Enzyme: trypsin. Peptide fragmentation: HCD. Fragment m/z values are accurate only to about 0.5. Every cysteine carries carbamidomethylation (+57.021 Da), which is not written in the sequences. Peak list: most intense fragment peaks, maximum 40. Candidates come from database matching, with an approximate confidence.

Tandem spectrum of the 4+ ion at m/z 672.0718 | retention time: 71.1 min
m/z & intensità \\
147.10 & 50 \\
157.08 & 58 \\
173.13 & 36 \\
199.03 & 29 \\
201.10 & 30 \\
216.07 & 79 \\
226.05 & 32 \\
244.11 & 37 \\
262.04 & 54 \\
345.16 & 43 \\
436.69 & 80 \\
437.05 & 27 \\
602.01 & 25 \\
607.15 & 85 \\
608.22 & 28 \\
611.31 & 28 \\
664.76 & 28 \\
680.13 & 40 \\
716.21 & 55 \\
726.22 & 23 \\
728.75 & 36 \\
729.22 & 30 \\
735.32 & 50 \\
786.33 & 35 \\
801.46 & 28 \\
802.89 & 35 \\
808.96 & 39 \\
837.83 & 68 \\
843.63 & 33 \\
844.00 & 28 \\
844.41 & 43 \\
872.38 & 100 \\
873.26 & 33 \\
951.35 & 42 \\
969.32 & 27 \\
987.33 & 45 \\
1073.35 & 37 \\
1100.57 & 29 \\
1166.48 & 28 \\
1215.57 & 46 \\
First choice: [Carbamyl]-LSQEFHSLEDKLDLDHKSEEDK
Certainty: moderate
Interpreted peaks: 872.38 [y7 or b7] | 607.15 [y5] | 436.69 [b7^2 or y7^2] | 216.07 [a2] | 157.08 [b1] | 262.04 [y2] | 735.32 [y6] | 147.10 [y1] | 1215.57 [y10] | 987.33 [y8] | 951.35 [y16^2] | 680.13 [y17^3] | 244.11 [b2] | 728.75 [y12^2] | 786.33 [y13^2] | 226.05 [b2-H2O] | 1100.57 [y9] | 844.00 [y21^3] | 664.76 [y11^2] | 608.22 [y5 M+1] | 969.32 [y8-H2O]